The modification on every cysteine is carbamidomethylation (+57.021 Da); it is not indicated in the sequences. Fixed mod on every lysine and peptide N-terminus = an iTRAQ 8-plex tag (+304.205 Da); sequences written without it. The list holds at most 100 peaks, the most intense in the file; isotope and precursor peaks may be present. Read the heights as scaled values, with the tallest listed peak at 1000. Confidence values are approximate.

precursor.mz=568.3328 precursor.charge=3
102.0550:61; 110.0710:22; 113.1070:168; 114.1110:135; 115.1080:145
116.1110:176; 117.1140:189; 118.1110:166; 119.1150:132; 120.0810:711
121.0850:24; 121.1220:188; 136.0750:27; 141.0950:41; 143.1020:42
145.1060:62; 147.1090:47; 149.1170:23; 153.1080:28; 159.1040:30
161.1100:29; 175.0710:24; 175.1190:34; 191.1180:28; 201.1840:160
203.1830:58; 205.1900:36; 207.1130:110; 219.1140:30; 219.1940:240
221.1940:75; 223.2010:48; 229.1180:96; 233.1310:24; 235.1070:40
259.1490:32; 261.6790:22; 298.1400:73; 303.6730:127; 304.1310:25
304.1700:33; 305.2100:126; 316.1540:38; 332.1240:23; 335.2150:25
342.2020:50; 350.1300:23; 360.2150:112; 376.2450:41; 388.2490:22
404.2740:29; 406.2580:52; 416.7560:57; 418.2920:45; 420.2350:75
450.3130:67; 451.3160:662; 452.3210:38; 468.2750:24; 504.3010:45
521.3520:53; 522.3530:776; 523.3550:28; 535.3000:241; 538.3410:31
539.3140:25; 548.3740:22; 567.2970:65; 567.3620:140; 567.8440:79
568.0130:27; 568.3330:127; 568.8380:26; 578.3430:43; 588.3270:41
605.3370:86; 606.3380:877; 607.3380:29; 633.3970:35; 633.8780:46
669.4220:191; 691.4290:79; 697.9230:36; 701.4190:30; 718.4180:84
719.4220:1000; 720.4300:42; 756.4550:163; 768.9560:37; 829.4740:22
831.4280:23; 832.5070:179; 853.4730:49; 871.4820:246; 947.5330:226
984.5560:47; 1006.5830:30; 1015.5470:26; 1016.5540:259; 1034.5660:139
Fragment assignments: b_4 (719.4220); b_3 (606.3380); y_2 (522.3530); y_1 (451.3160); b_7-H2O (1016.5540); y_5 (871.4820); b_2 (535.3000); b_6 (947.5330); y_3 (669.4220); tag reporter (117.1140); tag reporter (121.1220); b_5 (832.5070); tag reporter (116.1110); tag reporter (113.1070); tag reporter (118.1110); y_4 (756.4550); tag reporter (115.1080); b_7 (1034.5660); tag reporter (114.1110); tag reporter (119.1150); precursor^3+ (568.3330); cleaved tag (305.2100); int. SF-CO (207.1130); int. LD (229.1180); a_4 (691.4290); imm. E (102.0550); b_1 (406.2580); int. LLD (342.2020); y_5-H2O (853.4730); y_6 (984.5560); a_3 (578.3430); b_4 isotope (720.4300); b_3-H2O (588.3270); int. SF (235.1070); y_1 isotope (452.3210); b_4-H2O (701.4190); int. FA (219.1140); b_3 isotope (607.3380); y_2 isotope (523.3550); int. FA-CO (191.1180); y_3^2+ (335.2150); y_2^2+ (261.6790)
Rank 1: TEALLDSFAK - secure, 99%
Modified residues: only the fixed ones
Precursor error: +0.2 ppm
Cleavages seen: 9 of 9
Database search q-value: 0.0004
From protein: Uncharacterized protein (PTTT1_LOCUS32942, A0A8J9T9E1)
Protein positions: 201-210
Order taken from the database: none

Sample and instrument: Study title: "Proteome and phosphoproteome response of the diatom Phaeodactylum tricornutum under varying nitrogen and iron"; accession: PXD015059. Organism(s): Phaeodactylum tricornutum. The sample: material: cells. Digest: trypsin. MS/MS acquired on LTQ Orbitrap Velos.